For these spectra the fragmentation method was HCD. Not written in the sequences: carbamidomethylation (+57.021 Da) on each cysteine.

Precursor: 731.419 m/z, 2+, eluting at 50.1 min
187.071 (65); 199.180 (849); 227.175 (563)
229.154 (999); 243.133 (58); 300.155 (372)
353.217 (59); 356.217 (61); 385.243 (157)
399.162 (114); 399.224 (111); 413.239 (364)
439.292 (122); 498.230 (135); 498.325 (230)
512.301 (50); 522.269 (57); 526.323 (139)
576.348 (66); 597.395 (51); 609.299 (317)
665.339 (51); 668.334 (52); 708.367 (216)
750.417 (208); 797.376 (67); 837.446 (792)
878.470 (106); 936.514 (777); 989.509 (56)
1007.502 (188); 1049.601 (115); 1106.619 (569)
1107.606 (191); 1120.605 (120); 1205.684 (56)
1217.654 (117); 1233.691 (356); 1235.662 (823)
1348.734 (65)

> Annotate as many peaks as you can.
y2 +PL at 229.154, y4 +PL at 439.292, y5 +H at 576.348, y7 +SS at 750.417, y8 +S at 837.446, y9 +V at 936.514, y10 +L at 1049.601, y11 +G at 1106.619, y12 +E at 1235.662, y13 +L at 1348.734, b2 +IL at 227.175, b3 +E at 356.217, b4 +G at 413.239, b5 +L at 526.323, b11 at 1120.605, b12 +L at 1233.691, y12-H2O at 1217.654, a2 at 199.180, a4 at 385.243, a5 at 498.325, a12 at 1205.684, internal EG at 187.071, internal LE at 243.133, internal LEG at 300.155, internal SSSH at 399.162, internal EGLV at 399.224

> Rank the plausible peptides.
ILEGLVSSSHPLPL
Est. probability: 99%

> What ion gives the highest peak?
m/z 229.154 is identified as y2, representing the last 2 residues (PL), charge 1+.

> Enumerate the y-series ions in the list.
y2, y4, y5, y7, y8, y9, y10, y11, y12 and y13.

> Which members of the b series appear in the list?
b2, b3, b4, b5, b11 and b12.